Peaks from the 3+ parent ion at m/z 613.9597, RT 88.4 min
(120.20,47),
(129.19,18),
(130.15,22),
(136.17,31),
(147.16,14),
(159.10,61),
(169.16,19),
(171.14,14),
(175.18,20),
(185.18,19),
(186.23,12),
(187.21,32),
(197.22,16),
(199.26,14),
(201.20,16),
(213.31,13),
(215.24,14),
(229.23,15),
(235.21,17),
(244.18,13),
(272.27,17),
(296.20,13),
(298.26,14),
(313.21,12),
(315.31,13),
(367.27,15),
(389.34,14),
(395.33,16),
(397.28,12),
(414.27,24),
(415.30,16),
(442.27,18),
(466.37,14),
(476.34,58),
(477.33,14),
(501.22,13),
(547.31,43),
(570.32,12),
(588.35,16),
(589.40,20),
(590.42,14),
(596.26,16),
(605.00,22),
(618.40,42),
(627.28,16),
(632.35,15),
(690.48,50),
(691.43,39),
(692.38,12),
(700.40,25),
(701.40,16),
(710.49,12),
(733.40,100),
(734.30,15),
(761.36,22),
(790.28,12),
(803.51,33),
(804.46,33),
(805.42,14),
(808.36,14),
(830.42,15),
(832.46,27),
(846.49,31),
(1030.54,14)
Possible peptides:
* ESGWQGYWIDAASTLR [secure]
Error: -0.8 ppm; Intensity explained: 35%; Bonds covered: 9 of 15; Residues the ladder does not order: E1-Q5, G6-Y7, T14-L15
Fragment ions: 175.18 y1 | 389.34 y3 | 476.34 y4 | 547.31 y5 | 618.40 y6 | 733.40 y7 | 367.27 y7^2+ | 846.49 y8 | 588.35 b5 | 808.36 b7 | 627.28 b6-18 or y11^2+ | 136.17 imm Y | 159.10 imm W | 477.33 y4 isotope | 734.30 y7 isotope

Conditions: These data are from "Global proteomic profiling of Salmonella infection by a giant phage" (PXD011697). The sample comes from Salmonella phage SPN3US. Sample conditions: material: cells; medium: M9CA medium with glucose. Proteins were cut into peptides with trypsin. Mass spectrometer: Orbitrap Fusion Lumos. The fragment scans are low resolution (about ±0.5 m/z).